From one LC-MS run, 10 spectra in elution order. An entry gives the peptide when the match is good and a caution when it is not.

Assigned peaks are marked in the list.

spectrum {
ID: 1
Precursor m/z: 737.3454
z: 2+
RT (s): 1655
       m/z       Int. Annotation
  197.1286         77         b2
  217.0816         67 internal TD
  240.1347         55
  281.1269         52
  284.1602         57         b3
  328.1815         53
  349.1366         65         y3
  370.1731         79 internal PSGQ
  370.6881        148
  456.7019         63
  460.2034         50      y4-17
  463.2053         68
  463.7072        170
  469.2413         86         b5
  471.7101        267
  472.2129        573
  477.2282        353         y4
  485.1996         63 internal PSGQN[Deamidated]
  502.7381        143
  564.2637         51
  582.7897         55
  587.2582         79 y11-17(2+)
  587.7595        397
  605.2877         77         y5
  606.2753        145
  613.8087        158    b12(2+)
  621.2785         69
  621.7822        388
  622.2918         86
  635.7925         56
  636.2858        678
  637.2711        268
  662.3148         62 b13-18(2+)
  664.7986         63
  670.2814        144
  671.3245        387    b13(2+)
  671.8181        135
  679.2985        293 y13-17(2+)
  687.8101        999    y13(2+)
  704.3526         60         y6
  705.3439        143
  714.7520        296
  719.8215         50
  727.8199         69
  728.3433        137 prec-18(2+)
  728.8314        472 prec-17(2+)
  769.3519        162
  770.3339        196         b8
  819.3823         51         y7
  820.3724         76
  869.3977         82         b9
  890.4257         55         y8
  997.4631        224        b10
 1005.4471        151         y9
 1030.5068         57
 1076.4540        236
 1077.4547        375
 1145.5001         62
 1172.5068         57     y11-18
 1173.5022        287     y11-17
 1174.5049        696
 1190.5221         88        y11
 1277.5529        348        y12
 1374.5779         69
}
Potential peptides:
1. VPSGQN[Deamidated]ADVQKTDN (prob. 95%)
Mods: deamidation on N6 | Cleavages seen: 12 of 13 | Protein match: N-alpha-acetyltransferase 50 (NAA50, Q9GZZ1) | Species: Homo sapiens

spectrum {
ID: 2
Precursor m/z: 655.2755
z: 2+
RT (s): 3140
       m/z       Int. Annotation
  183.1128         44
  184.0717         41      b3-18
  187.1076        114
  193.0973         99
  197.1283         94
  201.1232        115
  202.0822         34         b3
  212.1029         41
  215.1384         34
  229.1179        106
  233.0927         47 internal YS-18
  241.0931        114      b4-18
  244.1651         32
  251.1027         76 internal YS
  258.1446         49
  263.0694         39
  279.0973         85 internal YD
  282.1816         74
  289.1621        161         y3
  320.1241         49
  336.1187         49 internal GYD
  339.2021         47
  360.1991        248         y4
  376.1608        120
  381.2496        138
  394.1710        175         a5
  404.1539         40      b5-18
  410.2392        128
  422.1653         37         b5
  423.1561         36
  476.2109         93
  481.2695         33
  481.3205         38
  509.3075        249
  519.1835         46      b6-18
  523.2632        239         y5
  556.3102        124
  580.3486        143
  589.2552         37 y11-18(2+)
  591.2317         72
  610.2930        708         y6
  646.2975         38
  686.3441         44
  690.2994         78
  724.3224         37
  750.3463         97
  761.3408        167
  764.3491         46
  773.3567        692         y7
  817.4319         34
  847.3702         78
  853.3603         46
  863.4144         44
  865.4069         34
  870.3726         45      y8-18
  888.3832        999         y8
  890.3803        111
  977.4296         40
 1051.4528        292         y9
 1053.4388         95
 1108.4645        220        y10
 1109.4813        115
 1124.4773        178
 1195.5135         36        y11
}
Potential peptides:
1. GGSGYDYSYAGGR (prob. 99%)
Mods: none | Cleavages seen: 9 of 12 | Protein match: Heterogeneous nuclear ribonucleoprotein K (HNRNPK, P61978) | Species: Homo sapiens

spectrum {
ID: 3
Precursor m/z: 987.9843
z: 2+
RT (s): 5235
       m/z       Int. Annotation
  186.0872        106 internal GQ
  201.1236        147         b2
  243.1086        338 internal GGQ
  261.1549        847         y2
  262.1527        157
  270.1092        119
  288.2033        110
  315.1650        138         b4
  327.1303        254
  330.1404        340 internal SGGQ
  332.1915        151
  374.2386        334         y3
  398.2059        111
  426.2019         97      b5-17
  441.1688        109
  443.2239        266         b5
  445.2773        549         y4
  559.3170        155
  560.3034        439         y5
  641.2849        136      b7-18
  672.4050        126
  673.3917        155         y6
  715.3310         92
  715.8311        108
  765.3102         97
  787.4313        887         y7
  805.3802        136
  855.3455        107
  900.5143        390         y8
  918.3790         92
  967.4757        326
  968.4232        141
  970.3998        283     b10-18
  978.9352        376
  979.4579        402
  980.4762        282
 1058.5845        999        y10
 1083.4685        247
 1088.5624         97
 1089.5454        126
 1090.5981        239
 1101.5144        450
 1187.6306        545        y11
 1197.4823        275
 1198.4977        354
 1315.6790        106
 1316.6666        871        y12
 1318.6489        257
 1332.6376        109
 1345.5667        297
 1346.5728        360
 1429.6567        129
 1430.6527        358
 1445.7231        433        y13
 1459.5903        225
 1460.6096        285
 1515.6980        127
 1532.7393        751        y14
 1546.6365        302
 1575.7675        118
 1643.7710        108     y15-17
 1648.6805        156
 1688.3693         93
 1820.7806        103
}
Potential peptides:
1. LSGGQSEEEASINLN[Deamidated]AINK (prob. 80%)
2. LSGGQSEEEASIN[Deamidated]LNAINK (prob. 20%)
The fragments leave the site open.
Protein match: Fructose-bisphosphate aldolase A (ALDOA, P04075) | Species: Homo sapiens

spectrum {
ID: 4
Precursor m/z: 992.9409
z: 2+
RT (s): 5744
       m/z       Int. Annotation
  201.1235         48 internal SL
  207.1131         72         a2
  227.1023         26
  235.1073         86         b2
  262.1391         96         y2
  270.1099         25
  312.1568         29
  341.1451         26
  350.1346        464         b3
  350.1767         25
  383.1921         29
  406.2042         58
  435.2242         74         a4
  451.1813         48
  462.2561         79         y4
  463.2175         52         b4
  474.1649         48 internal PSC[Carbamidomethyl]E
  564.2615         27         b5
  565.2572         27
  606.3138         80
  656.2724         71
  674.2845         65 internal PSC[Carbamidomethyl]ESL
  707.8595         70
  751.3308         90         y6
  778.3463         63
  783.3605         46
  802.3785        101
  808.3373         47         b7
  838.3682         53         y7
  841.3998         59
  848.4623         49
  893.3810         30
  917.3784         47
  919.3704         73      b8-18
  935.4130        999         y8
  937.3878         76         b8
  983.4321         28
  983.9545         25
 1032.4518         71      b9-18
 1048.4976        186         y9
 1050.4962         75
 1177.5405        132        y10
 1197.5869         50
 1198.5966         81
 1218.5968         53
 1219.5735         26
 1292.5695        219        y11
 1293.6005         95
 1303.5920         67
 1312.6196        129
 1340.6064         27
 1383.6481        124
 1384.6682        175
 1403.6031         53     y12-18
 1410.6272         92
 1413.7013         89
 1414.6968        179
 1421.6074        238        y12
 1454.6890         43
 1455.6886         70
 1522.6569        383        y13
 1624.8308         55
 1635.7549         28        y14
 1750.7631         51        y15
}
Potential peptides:
1. YADLTEDQ[Deamidated]LPSC[Carbamidomethyl]ESLKD (prob. 99%)
Mods: deamidation on Q8 and carbamidomethylation on C12 | Cleavages seen: 12 of 16 | Protein match: Phosphoglycerate mutase 1 (PGAM1, P18669) | Species: Homo sapiens

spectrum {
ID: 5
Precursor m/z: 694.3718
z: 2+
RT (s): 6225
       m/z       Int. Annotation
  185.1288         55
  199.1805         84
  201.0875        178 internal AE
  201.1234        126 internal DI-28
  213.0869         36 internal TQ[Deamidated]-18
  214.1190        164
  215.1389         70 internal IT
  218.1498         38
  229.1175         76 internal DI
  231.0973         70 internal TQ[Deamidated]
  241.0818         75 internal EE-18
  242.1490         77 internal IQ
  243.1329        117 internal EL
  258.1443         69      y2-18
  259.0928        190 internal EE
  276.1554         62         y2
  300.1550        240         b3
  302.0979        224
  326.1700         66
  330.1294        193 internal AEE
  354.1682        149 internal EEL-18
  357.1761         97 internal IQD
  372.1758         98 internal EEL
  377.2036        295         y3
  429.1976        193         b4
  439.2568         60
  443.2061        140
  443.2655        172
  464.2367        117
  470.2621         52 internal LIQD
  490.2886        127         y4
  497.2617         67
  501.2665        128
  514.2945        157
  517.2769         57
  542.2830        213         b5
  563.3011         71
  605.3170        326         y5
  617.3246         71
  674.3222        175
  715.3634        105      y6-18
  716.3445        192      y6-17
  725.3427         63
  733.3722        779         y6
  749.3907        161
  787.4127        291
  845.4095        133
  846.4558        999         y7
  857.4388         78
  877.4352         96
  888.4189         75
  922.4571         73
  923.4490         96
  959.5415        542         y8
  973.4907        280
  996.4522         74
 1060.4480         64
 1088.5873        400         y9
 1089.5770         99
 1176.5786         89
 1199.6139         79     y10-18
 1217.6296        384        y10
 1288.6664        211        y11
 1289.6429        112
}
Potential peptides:
1. VAEELIQDITQ[Deamidated]K (prob. 99%)
Mods: deamidation on Q11 | Cleavages seen: 10 of 11 | Protein match: Ezrin (EZR, P15311) | Species: Homo sapiens

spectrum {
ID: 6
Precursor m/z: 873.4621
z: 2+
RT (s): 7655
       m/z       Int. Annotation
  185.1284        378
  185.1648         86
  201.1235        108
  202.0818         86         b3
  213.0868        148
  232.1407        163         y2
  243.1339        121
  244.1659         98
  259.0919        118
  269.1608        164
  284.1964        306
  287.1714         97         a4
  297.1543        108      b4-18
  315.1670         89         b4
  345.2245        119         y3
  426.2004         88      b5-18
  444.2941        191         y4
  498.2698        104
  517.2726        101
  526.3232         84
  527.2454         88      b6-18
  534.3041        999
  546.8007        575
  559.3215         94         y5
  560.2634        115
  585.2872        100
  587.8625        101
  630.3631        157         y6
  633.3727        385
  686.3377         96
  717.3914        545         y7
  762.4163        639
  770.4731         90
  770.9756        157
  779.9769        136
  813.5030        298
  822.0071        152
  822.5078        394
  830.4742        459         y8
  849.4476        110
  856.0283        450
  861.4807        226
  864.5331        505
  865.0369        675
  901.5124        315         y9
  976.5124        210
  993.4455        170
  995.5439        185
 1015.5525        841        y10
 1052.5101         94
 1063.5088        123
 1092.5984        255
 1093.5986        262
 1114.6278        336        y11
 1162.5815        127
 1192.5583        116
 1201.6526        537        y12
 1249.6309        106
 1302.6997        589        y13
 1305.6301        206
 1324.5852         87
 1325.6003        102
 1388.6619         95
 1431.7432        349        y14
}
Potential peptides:
1. GGSIQ[Deamidated]TSVNALSADVLGR (prob. 85%)
2. GGSIQTSVNALSADVLGR via the M+1 peak (prob. 10%)
The extra dalton could be deamidation or an isotope peak.
Mods: deamidation on Q5 | Cleavages seen: 14 of 17 | Protein match: T-complex protein 1 subunit eta (CCT7, Q99832) | Species: Homo sapiens

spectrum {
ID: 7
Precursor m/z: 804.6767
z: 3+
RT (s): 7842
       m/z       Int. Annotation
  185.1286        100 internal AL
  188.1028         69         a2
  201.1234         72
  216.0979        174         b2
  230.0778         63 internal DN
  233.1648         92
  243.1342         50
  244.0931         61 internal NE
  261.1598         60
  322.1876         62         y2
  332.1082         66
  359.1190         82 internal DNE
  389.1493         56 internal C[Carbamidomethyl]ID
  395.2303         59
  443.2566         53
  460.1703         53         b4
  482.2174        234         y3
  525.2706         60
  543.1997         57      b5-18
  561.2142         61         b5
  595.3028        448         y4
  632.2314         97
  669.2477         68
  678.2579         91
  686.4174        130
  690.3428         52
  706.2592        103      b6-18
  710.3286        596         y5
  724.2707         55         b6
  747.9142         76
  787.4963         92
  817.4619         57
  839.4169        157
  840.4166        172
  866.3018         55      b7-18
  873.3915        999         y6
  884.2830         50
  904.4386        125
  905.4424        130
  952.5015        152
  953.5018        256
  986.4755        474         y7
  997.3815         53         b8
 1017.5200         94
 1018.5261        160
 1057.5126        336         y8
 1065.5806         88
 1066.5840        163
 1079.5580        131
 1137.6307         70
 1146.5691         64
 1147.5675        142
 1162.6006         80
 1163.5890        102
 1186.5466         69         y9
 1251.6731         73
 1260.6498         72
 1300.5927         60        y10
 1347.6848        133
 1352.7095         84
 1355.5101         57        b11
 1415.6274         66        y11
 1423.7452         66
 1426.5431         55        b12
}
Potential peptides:
1. NTDETYC[Carbamidomethyl]IDNEALYDIC[Carbamidomethyl]FR (prob. 99%)
Mods: carbamidomethylation on C7 and carbamidomethylation on C17 | Cleavages seen: 14 of 18

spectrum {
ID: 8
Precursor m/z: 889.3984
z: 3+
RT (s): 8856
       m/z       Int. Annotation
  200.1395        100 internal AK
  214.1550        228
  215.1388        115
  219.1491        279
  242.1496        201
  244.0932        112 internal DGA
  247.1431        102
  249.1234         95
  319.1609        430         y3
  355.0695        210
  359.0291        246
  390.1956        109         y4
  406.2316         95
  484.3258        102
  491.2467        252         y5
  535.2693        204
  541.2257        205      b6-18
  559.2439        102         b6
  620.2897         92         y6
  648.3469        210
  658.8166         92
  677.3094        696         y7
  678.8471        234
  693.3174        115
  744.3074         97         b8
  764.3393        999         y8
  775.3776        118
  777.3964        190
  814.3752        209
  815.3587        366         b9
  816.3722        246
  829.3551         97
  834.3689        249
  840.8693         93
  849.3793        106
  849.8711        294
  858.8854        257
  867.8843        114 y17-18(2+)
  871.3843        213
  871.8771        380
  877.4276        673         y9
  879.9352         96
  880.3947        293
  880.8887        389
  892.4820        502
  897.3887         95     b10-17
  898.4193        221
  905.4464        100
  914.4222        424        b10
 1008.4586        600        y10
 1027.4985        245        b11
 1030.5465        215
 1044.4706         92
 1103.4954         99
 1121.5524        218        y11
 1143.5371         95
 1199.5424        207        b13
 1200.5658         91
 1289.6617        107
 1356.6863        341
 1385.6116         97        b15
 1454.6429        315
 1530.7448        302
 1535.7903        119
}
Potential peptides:
1. AEGSDVANAVLDGADC[Carbamidomethyl]IMLSGETAKGD (prob. 99%)
Mods: carbamidomethylation on C16 | Cleavages seen: 16 of 26 | Protein match: Pyruvate kinase PKM (PKM, P14618) | Species: Homo sapiens

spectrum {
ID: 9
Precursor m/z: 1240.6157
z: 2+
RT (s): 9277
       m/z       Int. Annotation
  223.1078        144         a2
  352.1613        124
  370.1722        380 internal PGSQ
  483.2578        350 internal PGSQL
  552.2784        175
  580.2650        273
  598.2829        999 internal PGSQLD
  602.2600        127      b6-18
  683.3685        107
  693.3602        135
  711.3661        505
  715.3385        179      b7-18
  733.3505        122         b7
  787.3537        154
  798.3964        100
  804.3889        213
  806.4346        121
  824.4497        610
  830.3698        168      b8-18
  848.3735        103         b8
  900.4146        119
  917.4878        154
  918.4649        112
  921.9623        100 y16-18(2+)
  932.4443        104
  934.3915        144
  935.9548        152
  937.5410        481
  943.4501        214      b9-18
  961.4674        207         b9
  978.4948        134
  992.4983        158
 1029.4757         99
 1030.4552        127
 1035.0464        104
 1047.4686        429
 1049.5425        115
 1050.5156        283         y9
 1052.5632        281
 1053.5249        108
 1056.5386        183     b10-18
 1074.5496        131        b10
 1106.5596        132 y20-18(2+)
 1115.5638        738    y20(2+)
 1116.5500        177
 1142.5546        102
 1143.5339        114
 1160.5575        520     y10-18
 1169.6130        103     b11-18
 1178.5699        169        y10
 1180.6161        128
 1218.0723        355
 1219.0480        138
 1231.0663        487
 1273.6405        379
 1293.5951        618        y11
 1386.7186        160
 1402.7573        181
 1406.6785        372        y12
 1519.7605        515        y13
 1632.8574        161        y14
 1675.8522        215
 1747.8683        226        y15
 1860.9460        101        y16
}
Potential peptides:
1. SYPGSQLDILIDQGKDDQFLLD (prob. 90%)
Mods: none | Cleavages seen: 9 of 21 | Protein match: S-formylglutathione hydrolase (ESD, P10768) | Species: Homo sapiens

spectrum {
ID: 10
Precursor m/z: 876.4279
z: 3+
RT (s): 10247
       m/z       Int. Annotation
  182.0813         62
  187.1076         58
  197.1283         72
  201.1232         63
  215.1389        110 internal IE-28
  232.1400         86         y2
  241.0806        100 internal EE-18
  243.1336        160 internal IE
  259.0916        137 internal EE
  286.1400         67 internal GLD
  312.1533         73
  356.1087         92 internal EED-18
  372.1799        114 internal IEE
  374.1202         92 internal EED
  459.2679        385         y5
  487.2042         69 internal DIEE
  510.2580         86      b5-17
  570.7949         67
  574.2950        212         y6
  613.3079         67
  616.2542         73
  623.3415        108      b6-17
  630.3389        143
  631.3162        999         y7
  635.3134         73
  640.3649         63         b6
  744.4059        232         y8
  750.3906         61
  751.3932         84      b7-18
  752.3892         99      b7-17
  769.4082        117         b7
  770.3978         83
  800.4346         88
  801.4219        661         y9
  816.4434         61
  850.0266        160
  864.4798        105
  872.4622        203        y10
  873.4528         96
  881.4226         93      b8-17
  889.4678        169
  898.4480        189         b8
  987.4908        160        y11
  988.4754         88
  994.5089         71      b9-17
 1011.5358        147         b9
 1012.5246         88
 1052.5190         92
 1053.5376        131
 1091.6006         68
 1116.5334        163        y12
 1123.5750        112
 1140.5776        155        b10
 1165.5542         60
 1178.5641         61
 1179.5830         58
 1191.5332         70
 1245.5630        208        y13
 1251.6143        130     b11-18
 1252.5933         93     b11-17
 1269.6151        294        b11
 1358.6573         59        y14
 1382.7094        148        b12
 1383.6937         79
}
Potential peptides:
1. QLGLDIEELEEIEEDAGLGN[Deamidated]GGLGR (prob. 50%)
2. QLGLDLEELEEIEEDAGLGN[Deamidated]GGLGR (prob. 50%)
These differ only by I and L, which have the same mass.

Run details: The sample analysed here came from Homo sapiens. Sample details: run type: fraction series; material: cell lysate tryptic digest; method: 2D SCX-RP UHPLC-MS/MS, long gradients; fraction: SCX 10 mM salt step. The peptide ions were fragmented by HCD.